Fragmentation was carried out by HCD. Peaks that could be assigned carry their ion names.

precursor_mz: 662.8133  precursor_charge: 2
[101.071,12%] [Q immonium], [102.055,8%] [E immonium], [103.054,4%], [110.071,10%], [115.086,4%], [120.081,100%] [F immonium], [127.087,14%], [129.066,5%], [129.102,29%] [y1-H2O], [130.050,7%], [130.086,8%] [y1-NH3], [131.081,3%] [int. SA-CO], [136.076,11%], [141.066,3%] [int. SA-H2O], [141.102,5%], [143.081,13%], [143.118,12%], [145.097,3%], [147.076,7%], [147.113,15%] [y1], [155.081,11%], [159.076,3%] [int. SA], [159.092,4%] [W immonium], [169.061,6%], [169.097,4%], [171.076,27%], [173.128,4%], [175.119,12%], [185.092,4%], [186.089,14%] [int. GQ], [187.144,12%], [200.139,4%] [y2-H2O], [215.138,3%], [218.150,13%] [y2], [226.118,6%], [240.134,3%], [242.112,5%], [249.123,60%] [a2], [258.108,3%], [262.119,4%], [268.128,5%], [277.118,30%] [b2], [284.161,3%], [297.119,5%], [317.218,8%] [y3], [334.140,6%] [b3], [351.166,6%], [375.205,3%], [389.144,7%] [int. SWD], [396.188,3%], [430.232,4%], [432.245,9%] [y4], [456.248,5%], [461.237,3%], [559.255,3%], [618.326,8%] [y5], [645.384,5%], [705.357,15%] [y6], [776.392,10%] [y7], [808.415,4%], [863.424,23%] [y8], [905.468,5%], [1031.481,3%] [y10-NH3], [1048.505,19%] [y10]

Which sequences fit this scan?
FEGQSASWDVAK
Estimated confidence: 99%

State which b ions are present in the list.
b2 and b3.

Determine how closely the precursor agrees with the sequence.
theoretical_mz=662.8120; error=+1.9 ppm.

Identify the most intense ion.
Ion: F immonium. m/z: 120.081. Corresponds to the immonium ion of phenylalanine.

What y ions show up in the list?
y1, y2, y3, y4, y5, y6, y7, y8 and y10.